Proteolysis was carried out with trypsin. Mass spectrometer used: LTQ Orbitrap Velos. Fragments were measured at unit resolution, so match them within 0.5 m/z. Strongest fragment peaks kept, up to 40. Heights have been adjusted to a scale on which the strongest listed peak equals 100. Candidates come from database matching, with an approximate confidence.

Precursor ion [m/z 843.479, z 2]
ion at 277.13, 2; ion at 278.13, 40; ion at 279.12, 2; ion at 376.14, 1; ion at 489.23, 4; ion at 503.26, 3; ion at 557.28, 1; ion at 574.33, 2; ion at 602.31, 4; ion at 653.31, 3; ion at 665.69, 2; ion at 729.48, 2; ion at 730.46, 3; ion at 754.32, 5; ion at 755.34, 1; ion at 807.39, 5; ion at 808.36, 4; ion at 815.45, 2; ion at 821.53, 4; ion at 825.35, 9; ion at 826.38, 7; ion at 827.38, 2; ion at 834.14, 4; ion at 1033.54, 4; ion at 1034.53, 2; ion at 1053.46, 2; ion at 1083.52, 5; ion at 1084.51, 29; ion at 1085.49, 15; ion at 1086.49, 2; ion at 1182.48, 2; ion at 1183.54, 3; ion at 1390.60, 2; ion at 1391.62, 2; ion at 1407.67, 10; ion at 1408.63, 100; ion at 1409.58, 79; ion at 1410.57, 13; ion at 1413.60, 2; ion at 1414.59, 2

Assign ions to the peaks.
278.13 (y2+), 653.31 (y5+), 754.32 (y6+), 1084.51 (y9+), 1183.54 (y10+), 730.46 (y12++), 503.26 (b4+), 602.31 (b5+), 1033.54 (b9+), 1408.63 (b12+), 376.14 (y3-NH3+), 1390.60 (b12-H2O+), 574.33 (a5+), 755.34 (y6+ M+1), 1034.53 (b9+ M+1), 1085.49 (y9+ M+1), 1409.58 (b12+ M+1)

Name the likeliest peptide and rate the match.
IIEFVPTK(+4)TPYDPR(+6) (near certain)

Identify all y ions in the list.
y2, y5, y6, y9, y10 and y12.

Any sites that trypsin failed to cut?
There are none.